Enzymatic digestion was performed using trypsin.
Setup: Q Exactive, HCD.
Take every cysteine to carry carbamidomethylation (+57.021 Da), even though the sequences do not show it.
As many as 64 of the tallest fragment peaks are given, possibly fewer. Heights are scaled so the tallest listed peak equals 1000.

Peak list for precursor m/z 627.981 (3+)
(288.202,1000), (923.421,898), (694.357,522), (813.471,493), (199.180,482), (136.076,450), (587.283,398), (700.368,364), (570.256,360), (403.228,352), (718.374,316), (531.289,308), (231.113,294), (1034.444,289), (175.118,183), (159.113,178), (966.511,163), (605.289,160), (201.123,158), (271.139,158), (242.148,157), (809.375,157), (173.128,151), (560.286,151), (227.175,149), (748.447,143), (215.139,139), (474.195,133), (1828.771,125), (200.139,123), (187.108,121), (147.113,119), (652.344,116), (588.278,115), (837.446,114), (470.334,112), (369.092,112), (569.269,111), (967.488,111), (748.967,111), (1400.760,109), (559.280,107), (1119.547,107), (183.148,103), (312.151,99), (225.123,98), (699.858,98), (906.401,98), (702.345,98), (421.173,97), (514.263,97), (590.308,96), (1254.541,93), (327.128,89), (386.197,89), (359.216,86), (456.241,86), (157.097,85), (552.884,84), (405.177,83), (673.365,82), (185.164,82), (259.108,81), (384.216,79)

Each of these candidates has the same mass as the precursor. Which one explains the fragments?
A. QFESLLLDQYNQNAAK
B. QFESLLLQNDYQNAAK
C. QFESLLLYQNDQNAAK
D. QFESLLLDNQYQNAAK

QFESLLLQNDYQNAAK, candidate B. Matching the b and y ions to the spectrum gives 6 for A, 9 for B, 6 for C and 7 for D.

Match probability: 0.99
Marked peaks: [(136.076, "Y immonium"), (147.113, "y1"), (199.180, "LL-CO internal"), (200.139, "y2-H2O"), (201.123, "y2-NH3"), (227.175, "LL internal"), (242.148, "LQ internal"), (259.108, "b2-NH3"), (386.197, "y4-NH3"), (403.228, "y4"), (405.177, "b3"), (474.195, "b4-H2O"), (514.263, "y5-NH3"), (531.289, "y5"), (587.283, "b5-H2O"), (588.278, "b5-NH3"), (605.289, "b5"), (694.357, "y6"), (700.368, "b6-H2O"), (718.374, "b6"), (809.375, "y7"), (906.401, "y8-NH3"), (923.421, "y8"), (1034.444, "y9-NH3")]